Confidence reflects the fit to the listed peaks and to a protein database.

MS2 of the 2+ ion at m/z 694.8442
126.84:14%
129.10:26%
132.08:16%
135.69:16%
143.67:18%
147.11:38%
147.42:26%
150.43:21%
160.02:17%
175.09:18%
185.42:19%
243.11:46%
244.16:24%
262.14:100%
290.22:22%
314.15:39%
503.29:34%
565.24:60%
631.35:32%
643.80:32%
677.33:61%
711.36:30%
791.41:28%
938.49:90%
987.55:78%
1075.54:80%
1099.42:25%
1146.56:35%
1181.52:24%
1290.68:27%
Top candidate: NQAHFLLSTN(deam)DK
Estimated confidence: near certain, 98%
Other contenders: none
Modified residues: deamidation on N10
Chemical formula: C60H93N17O21
Calculated mass: 1387.6732 Da
Mass error: +0.5 ppm
Intensity explained: 52%
Backbone bonds with an ion: 8 of 11
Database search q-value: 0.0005
Precursor neutral mass: 1387.674 Da
Fragment ions:
126.84:14% none
129.10:26% y1-H2O+
132.08:16% none
135.69:16% none
143.67:18% none
147.11:38% y1+
147.42:26% none
150.43:21% none
160.02:17% none
175.09:18% none
185.42:19% none
243.11:46% b2+
244.16:24% none
262.14:100% y2+
290.22:22% none
314.15:39% b3+
503.29:34% none
565.24:60% y5+
631.35:32% none
643.80:32% none
677.33:61% none
711.36:30% b6+
791.41:28% y7+
938.49:90% y8+
987.55:78% none
1075.54:80% y9+
1099.42:25% none
1146.56:35% y10+
1181.52:24% none
1290.68:27% none

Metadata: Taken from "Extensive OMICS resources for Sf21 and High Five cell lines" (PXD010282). The study's record names Spodoptera frugiperda and Trichoplusia ni. Sample conditions: strain: High Five; material: cells; extract: tryptic peptides, high pH reversed-phase prefractionated; method: MaxQuant Andromeda peak list, HCD FTMS. The peptides result from digestion with trypsin. These are deconvoluted peaks, so an ion of higher charge, the precursor included, can appear at its 1+ m/z.